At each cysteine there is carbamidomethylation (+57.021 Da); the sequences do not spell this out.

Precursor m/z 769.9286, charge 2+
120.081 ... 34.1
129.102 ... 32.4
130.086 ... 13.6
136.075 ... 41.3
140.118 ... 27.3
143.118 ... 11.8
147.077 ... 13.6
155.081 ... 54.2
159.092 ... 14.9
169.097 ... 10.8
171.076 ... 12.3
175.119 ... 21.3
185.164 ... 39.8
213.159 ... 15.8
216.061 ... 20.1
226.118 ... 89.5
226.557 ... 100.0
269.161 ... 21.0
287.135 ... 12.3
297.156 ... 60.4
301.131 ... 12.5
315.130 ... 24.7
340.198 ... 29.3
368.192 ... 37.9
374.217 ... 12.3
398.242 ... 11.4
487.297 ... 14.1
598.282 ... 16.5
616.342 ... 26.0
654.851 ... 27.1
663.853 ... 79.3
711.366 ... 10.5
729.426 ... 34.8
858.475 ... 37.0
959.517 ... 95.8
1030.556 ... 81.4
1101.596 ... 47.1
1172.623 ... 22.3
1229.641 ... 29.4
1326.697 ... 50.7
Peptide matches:
* IVPGAAATEIELAQR (99%)
Modifications: none; Formula: C67H115N19O22; Precursor mass error: -2.4 ppm; Intensity explained: 65%; Bonds covered: 12 of 14; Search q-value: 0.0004; Source protein: T-complex protein 1 subunit theta (CCT8, Q94K05); Location: 411-425; Organism: Arabidopsis thaliana; Precursor neutral mass: 1537.843 Da
Labelled peaks:
120.081 ... 34.1 (unassigned)
129.102 ... 32.4 (unassigned)
130.086 ... 13.6 (unassigned)
136.075 ... 41.3 (unassigned)
140.118 ... 27.3 (unassigned)
143.118 ... 11.8 (unassigned)
147.077 ... 13.6 (unassigned)
155.081 ... 54.2 (int(PG))
159.092 ... 14.9 (unassigned)
169.097 ... 10.8 (unassigned)
171.076 ... 12.3 (unassigned)
175.119 ... 21.3 (y1)
185.164 ... 39.8 (a2)
213.159 ... 15.8 (b2)
216.061 ... 20.1 (unassigned)
226.118 ... 89.5 (int(PGA))
226.557 ... 100.0 (unassigned)
269.161 ... 21.0 (unassigned)
287.135 ... 12.3 (unassigned)
297.156 ... 60.4 (int(PGAA))
301.131 ... 12.5 (unassigned)
315.130 ... 24.7 (unassigned)
340.198 ... 29.3 (unassigned)
368.192 ... 37.9 (int(PGAAA))
374.217 ... 12.3 (y3)
398.242 ... 11.4 (unassigned)
487.297 ... 14.1 (y4)
598.282 ... 16.5 (unassigned)
616.342 ... 26.0 (y5)
654.851 ... 27.1 (y13-18^2)
663.853 ... 79.3 (y13^2)
711.366 ... 10.5 (unassigned)
729.426 ... 34.8 (y6)
858.475 ... 37.0 (y7)
959.517 ... 95.8 (y8)
1030.556 ... 81.4 (y9)
1101.596 ... 47.1 (y10)
1172.623 ... 22.3 (y11)
1229.641 ... 29.4 (y12)
1326.697 ... 50.7 (y13)

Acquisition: The biological material was derived from Arabidopsis thaliana. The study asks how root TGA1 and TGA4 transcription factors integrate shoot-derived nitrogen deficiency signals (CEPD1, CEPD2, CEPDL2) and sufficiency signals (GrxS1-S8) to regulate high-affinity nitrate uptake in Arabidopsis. The enzyme used for digestion was trypsin. Setup: Orbitrap Exploris 480, HCD.